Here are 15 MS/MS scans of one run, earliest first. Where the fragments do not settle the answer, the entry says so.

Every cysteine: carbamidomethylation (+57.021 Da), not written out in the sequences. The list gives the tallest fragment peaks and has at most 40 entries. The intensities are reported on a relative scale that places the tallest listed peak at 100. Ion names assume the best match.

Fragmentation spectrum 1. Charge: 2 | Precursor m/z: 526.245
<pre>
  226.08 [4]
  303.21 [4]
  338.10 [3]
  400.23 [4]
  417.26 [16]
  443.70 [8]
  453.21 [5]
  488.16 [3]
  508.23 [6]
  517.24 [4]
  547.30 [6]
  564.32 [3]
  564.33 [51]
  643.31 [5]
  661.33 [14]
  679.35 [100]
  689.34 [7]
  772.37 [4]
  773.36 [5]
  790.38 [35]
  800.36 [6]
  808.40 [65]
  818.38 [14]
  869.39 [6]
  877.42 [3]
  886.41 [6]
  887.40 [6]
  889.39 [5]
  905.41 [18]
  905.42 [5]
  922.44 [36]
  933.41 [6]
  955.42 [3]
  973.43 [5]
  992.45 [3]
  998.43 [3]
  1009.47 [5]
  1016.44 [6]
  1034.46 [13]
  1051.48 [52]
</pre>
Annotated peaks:
  303.21 y2 +KR
  417.26 y3 +N
  564.33 y4 +F
  679.35 y5 +D
  808.40 y6 +E
  922.44 y7 +N
  488.16 b4
  400.23 y3-NH3
  547.30 y4-NH3
  790.38 y6-H2O
  905.41 y7-NH3
  453.21 y7-NH3^2+
  226.08 b2-H2O
  517.24 precursor-H2O^2+
  1051.48 precursor
Top candidate: [Acetyl]-SNEDFNKR
Estimated confidence: firm
Matched intensity: 73%

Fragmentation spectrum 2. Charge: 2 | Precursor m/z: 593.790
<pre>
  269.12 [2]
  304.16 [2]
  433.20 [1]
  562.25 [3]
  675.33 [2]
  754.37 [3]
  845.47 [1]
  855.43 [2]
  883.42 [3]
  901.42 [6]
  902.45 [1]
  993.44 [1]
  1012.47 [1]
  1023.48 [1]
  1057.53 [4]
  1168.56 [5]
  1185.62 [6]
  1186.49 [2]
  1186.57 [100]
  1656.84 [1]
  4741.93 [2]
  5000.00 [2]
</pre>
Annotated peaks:
  304.16 y2 +ER
  433.20 y3 +E
  562.25 y4 +E
  675.33 y5 +L
  901.42 y7 +PE
  1057.53 y8 +R
  754.37 b6
  883.42 b7 +E
  1012.47 b8 +E
  269.12 b2-NH3
  855.43 a7
  1186.57 precursor
Top candidate: ERPELEEER
Estimated confidence: firm
Matched intensity: 85%

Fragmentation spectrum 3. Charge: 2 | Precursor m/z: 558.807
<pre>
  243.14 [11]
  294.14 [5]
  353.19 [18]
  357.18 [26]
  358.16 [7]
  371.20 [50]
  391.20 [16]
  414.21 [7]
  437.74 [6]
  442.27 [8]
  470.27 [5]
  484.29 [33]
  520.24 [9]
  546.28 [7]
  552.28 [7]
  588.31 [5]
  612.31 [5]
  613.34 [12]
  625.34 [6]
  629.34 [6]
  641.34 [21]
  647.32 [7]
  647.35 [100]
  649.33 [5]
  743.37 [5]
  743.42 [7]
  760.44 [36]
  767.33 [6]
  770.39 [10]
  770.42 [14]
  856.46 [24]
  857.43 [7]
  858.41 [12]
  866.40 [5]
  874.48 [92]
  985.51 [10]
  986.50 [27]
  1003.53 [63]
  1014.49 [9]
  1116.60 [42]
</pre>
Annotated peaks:
  371.20 y3 +HSK
  484.29 y4 +I
  647.35 y5 +Y
  760.44 y6 +I
  874.48 y7 +N
  437.74 y7^2+
  1003.53 y8 +E
  243.14 b2 +IE
  357.18 b3 +N
  353.19 y3-H2O
  629.34 y5-H2O
  856.46 y7-H2O
  985.51 y8-H2O
  986.50 y8-NH3
  1116.60 precursor
  391.20 int(NIY)
  414.21 int(YIH)
  520.24 int(ENIY)
Top candidate: IENIYIHSK
Estimated confidence: firm
Matched intensity: 77%

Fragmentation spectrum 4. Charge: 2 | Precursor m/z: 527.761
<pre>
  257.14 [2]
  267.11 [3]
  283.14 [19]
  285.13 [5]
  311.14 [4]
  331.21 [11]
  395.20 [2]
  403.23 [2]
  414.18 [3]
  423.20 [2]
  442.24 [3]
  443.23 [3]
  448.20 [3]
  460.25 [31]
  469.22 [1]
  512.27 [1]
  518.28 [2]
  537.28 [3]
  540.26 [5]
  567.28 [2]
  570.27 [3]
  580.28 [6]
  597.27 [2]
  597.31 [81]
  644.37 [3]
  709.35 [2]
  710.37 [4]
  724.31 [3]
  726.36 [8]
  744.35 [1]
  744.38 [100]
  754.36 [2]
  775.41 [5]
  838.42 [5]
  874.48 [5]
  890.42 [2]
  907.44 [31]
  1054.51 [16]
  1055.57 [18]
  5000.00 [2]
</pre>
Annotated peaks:
  331.21 y3 +GVR
  460.25 y4 +E
  597.31 y5 +H
  744.38 y6 +F
  907.44 y7 +Y
  311.14 b2 +FY
  724.31 b5 +FHE
  442.24 y4-H2O
  443.23 y4-NH3
  580.28 y5-NH3
  890.42 y7-NH3
  283.14 a2
  1054.51 precursor
  257.14 int(FH-CO)
  267.11 int(HE)
  285.13 int(FH)
  414.18 int(FHE)
  423.20 int(HEGV)
  448.20 int(YFH)
Top candidate: FYFHEGVR
Estimated confidence: firm
Matched intensity: 81%

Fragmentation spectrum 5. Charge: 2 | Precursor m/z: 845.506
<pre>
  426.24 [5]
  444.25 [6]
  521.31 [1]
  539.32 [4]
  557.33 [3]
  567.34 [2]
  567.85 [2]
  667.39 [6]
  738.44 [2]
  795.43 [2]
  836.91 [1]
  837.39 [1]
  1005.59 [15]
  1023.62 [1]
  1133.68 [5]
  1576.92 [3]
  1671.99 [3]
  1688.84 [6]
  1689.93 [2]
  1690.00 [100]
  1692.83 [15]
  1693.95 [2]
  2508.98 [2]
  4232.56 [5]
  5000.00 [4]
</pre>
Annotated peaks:
  667.39 y6
  1005.59 y9 +PIQ
  1133.68 y10 +K
  567.34 y10^2+
  444.25 b4
  557.33 b5 +I
  1023.62 b9
  426.24 b4-H2O
  539.32 b5-H2O
  1690.00 precursor
  567.85 y10^2+ iso1
Top candidate: TTQIIKPIQPPNAIR
Estimated confidence: good
Matched intensity: 76%

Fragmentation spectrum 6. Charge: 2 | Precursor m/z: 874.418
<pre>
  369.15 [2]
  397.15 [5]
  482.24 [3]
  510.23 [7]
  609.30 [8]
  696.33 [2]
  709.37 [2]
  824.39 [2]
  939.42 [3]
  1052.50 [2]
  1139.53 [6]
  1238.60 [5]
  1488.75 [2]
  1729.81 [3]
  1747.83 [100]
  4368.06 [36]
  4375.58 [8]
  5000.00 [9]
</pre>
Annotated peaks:
  709.37 y7
  824.39 y8 +D
  939.42 y9 +D
  1052.50 y10 +I
  1139.53 y11 +S
  1238.60 y12 +V
  1488.75 y14 +HI
  397.15 b4
  510.23 b5 +I
  609.30 b6 +V
  696.33 b7 +S
  369.15 a4
  482.24 a5
  1747.83 precursor
Top candidate: SGDHIVSIDDVYGGTGR
Estimated confidence: firm
Matched intensity: 72%

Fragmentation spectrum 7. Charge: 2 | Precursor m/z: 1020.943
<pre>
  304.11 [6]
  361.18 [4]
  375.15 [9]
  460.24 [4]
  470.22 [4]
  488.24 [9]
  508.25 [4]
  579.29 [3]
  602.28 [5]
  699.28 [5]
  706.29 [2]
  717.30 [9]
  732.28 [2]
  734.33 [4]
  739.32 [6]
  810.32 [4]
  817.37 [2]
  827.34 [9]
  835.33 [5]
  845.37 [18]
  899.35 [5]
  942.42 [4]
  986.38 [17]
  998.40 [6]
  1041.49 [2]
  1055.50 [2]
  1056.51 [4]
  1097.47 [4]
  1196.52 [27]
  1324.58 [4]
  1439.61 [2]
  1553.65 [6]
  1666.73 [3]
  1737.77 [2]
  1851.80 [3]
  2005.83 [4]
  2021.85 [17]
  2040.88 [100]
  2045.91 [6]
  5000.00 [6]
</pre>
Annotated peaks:
  361.18 y3 +DAR
  508.25 y4 +F
  579.29 y5 +A
  739.32 y6 +C
  899.35 y7 +C
  1666.73 y14
  1737.77 y15 +A
  304.11 b3 +TSD
  375.15 b4 +A
  1041.49 b10
  2040.88 precursor
Top candidate: TSDAVNDQPITCCAFDAR
Estimated confidence: good
Matched intensity: 42%

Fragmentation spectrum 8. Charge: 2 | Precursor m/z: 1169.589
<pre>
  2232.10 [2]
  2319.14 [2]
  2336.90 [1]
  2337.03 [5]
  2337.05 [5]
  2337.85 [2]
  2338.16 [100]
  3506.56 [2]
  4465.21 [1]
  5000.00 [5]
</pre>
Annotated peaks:
  2338.16 precursor
Top candidate: DNQIHTLQDEIARQDETIAK
Estimated confidence: tentative

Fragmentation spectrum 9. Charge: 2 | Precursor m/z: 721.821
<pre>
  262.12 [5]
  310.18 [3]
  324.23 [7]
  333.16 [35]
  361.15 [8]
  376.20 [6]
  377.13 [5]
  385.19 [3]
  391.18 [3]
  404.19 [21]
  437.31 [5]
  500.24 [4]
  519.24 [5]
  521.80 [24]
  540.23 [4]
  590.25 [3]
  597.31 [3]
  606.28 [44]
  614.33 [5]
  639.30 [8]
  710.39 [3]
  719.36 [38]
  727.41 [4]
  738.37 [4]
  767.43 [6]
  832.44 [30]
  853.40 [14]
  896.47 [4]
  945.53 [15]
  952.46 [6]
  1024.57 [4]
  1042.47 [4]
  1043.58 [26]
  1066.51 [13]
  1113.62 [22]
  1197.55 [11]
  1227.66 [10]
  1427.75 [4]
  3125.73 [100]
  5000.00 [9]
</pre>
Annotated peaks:
  310.18 y2 +YK
  540.23 y4 +DD
  639.30 y5 +V
  738.37 y6 +V
  853.40 y7 +D
  952.46 y8 +V
  1066.51 y9 +N
  1197.55 y10 +M
  377.13 b3 +NMM
  590.25 b5 +NV
Top candidate: NMMNVDVVDDYK
Estimated confidence: good
Matched intensity: 14%

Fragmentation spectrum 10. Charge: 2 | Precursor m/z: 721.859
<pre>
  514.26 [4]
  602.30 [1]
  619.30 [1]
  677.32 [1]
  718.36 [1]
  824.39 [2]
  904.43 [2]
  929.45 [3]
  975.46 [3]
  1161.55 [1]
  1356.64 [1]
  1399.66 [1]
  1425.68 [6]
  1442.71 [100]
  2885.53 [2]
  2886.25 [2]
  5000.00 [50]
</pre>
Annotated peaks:
  929.45 y7
  514.26 b4
  677.32 b5 +Y
  824.39 b6 +F
  602.30 y5-NH3
  904.43 b7-NH3
  1442.71 precursor
Top candidate: RLEDYFPEFAR
Estimated confidence: good
Matched intensity: 62%

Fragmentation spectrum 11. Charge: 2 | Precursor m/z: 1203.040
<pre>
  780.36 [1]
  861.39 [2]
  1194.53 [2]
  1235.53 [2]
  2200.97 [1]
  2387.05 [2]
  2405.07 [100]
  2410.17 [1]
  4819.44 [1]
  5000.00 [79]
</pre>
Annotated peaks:
  861.39 y7
  1235.53 y11
  2200.97 y19
  780.36 b7-H2O
  1194.53 precursor-NH3^2+
Top candidate: GFETVTYMIKGSTEHEDFTGR
Estimated confidence: tentative

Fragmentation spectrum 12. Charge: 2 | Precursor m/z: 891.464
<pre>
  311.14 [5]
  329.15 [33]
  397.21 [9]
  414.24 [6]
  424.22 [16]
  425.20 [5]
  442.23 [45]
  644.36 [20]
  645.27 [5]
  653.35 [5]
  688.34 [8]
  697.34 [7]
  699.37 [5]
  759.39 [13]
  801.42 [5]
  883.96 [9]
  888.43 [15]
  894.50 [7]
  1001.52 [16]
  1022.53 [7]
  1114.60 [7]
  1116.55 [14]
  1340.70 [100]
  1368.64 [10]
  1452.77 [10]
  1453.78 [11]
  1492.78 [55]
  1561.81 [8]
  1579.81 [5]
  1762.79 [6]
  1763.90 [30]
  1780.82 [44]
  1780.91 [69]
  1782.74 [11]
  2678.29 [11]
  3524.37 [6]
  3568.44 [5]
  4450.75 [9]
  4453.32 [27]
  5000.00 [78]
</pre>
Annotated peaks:
  644.36 y6
  759.39 y7 +D
  888.43 y8 +E
  1001.52 y9 +I
  1114.60 y10 +L
  1340.70 y12 +PE
  1453.78 y13 +I
  329.15 b3 +QAE
  442.23 b4 +I
  894.50 b8
  311.14 b3-H2O
  424.22 b4-H2O
  425.20 b4-NH3
  697.34 int(PELIED)
Top candidate: QAEIPELIEDPLTGEK
Estimated confidence: good
Matched intensity: 40%

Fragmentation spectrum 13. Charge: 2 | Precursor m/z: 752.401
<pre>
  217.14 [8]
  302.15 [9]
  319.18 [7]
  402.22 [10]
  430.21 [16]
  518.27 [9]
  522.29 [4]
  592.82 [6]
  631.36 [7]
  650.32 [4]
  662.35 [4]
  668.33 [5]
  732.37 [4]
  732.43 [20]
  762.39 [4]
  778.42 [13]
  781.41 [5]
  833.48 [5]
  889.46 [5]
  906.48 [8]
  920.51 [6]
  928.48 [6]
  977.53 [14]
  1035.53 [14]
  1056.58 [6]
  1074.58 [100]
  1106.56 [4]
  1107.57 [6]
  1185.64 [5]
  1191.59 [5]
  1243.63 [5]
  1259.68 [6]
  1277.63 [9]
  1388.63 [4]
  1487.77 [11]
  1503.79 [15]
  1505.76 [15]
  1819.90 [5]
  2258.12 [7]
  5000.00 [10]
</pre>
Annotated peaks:
  522.29 y4
  732.43 y6 +PL
  833.48 y7 +T
  920.51 y8 +S
  977.53 y9 +G
  1074.58 y10 +P
  1259.68 y12 +GQ
  302.15 b3 +MLG
  430.21 b4 +Q
  1056.58 y10-H2O
  592.82 y11-H2O^2+
  217.14 a2
  402.22 a4
  1503.79 precursor
Top candidate: MLGQPGSTPLDLFK
Estimated confidence: firm
Matched intensity: 56%

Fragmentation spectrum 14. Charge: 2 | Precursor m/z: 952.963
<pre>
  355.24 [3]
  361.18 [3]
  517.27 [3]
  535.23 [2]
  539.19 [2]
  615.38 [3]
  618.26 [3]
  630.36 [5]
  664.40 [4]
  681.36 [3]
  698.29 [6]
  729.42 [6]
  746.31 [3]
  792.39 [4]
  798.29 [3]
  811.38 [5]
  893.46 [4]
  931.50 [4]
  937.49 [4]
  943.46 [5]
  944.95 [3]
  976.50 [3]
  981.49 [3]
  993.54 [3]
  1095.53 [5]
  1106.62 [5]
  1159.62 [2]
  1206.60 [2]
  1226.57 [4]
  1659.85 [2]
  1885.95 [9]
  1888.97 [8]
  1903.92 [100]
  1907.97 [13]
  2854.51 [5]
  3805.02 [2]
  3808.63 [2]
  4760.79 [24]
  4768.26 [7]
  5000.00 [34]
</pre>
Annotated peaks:
  361.18 y3 +ADR
  517.27 y5 +GV
  630.36 y6 +L
  729.42 y7 +V
  993.54 y9 +TY
  1106.62 y10 +L
  539.19 b5
  798.29 b7 +CV
  976.50 y9-NH3
  943.46 precursor-H2O^2+
  1903.92 precursor
Top candidate: SCAGYCVLTYVLGVADR picked at isotope +1
Estimated confidence: good
Matched intensity: 44%

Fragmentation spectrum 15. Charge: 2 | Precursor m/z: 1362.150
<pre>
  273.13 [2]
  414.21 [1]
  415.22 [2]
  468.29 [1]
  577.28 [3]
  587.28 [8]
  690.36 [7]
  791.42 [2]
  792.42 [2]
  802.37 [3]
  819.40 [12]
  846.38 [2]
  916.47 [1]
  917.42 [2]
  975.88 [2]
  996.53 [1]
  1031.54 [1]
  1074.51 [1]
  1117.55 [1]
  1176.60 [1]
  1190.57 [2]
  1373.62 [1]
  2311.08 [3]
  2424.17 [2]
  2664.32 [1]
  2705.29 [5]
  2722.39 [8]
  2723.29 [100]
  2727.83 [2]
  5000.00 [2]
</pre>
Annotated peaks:
  587.28 y5
  846.38 y7 +QM
  917.42 y8 +A
  1373.62 y12
  414.21 b3 +NWL
  577.28 b4 +Y
  690.36 b5 +L
  819.40 b6 +E
  916.47 b7 +P
  1176.60 b9 +IF
  802.37 b6-NH3
  273.13 a2
  2723.29 precursor
Top candidate: NWLYLEPIFSSPDIMAQMPEEGR
Estimated confidence: good
Matched intensity: 79%

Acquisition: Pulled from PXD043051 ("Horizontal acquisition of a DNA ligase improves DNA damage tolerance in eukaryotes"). Source species: Adineta vaga. Sample conditions: material: whole animal soluble protein extract. The peptides come from proteins digested with trypsin. The instrument used was timsTOF Pro.